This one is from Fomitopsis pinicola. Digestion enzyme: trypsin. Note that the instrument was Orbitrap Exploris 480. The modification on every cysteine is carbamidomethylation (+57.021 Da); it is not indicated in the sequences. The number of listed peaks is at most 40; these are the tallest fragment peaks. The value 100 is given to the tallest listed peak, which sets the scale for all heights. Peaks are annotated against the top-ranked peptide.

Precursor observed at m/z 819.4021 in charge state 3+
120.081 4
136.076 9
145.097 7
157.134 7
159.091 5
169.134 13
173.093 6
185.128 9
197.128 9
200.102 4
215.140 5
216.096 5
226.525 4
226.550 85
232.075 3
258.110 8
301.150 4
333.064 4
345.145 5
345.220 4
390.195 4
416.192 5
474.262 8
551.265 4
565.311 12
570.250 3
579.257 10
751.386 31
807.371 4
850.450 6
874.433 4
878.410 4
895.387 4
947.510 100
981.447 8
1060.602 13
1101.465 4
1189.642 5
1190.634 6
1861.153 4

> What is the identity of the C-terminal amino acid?
R (arginine).

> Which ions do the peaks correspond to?
y3 345.22; y5 565.31; y6 751.39; y7 850.45; y8 947.51; y8 2+ 474.26; y9 1060.60; y10 1189.64; b2 185.13; b4 416.19; b5 579.26; b7 807.37; b9 981.45; y16-NH3 2+ 874.43; a2 157.13; a5 551.27; int(PV-CO) 169.13; int(PV) 197.13; int(SQ) 216.10; int(AC) 232.08; int(QE) 258.11; immonium Y 136.08; immonium W 159.09

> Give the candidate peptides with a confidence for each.
LAACYLDSSASQELPVWGYGLR (near certain)

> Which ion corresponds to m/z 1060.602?
The signal at m/z 1060.602 is annotated y9: the last 9 residues (LPVWGYGLR), charge 1+.